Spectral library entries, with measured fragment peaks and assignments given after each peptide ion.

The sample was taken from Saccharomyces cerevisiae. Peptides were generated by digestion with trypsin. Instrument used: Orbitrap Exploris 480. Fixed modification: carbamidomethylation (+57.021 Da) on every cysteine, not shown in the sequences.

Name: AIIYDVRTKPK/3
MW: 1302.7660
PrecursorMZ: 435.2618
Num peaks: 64
101.07 63
103.04 68
110.07 134
128.11 43
129.07 77
129.10 440 y1-H2O+
130.09 144 y1-NH3+
136.08 211 immonium Y
147.11 267 y1+
157.13 999 a2+
169.06 145
173.13 400
175.10 76
175.12 72
185.13 272 b2+
186.09 138
199.18 65
211.14 46
223.16 53
226.15 133 y2-H2O+
244.17 340 y2+
249.16 188
251.15 52
260.20 92
340.19 92
342.72 158
348.24 72
355.74 178 y6-H2O++
364.74 388 y6++
366.18 63
371.24 240
392.19 81
407.25 136
416.86 159
439.26 117
485.32 132 VRTK internal
487.28 47
494.78 89 y8-H2O++
496.26 44
497.26 54
503.79 417 y8++
507.61 55
538.32 69
551.32 152 y9-H2O++
560.33 981 y9++
581.78 51
587.38 53
600.36 88
610.34 43
619.29 78
655.37 63
684.43 415
728.48 184 y6+
732.37 68
763.40 128
765.42 78
823.37 55
825.49 52 y7-H2O+
843.50 311 y7+
876.49 355
878.47 51
988.57 50
991.54 125
1006.57 289 y8+
ID confidence: high, 99%

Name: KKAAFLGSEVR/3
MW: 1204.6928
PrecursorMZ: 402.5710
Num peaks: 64
101.71 32
102.06 94 immonium E
110.07 46
110.78 35
110.96 30
120.08 378 immonium F
127.32 40
129.07 39
129.10 295 b2++
136.08 45
145.06 40 GS internal
147.11 53
158.09 63 y1-NH3+
175.12 389 y1+
185.17 221
197.13 182
199.18 45
200.14 97 b4++
213.16 39
215.14 74
231.15 55
244.16 80
245.63 51 y4++
251.16 147
259.67 105
265.14 69 y5-H2O++
266.63 189
274.19 317 y2+
275.63 234
285.19 83
293.71 96
307.70 83
316.22 260
345.22 74
347.23 48
357.66 228
368.19 47
384.24 35
385.22 171 y3-H2O+
399.27 45 b4+
418.24 62 KAAF internal
440.75 58
461.18 43
461.26 66
462.25 48
473.24 58
481.58 65
490.26 182 y4+
518.34 46
529.28 81 y5-H2O+
530.26 44 y5-NH3+
546.34 150 b5+
547.28 999 y5+
589.29 83
590.30 190
591.30 326
592.29 42
600.34 38
603.37 45
643.39 40
647.35 118
660.37 119 y6+
690.36 121
746.72 36
ID confidence: high, 99%

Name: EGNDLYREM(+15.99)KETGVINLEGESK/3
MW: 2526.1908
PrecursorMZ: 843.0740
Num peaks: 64
102.05 354 a1+
129.10 603 y1-H2O+
130.09 125 y1-NH3+
147.11 288 y1+
169.06 290 b2-H2O+
187.07 184 b2+
228.13 196 IN internal
234.15 788 y2+
283.10 306 b3-H2O+
398.13 495 b4-H2O+
416.14 168 b4+
420.21 572 y4+
511.22 150 b5-H2O+
549.25 333 y5+
585.77 119
594.78 163
650.30 274
659.31 276
659.80 138
662.33 369 y6+
682.29 171 b11-H2O++
682.79 199 b11-NH3++
691.31 360 b11++
702.36 137 y13++
724.34 208
741.84 131 b12++
770.34 137 b13++
774.37 129
776.38 886 y7+
794.41 177
796.86 152
800.38 141
805.86 189
815.74 289
816.07 594
816.38 230
820.38 139
821.74 584
830.38 157 b7-H2O+
831.39 337 y15-H2O++
831.72 141
837.08 534 precursor-H2O+++
837.40 999 precursor-NH3+++
848.39 120 b7+
889.46 959 y8+
959.41 196 b8-H2O+
967.98 156
977.43 269 b8+
988.51 200
999.98 223 y17++
1000.50 341
1042.46 134
1045.55 701 y10+
1056.52 158 y18++
1060.46 128 b9-CH4SO+
1106.44 167 b9-H2O+
1107.46 147 b9-NH3+
1114.53 156
1124.46 214 b9+
1146.60 713 y11+
1147.59 374
1200.05 130
1275.64 330 y12+
1276.63 126
ID confidence: high, 99%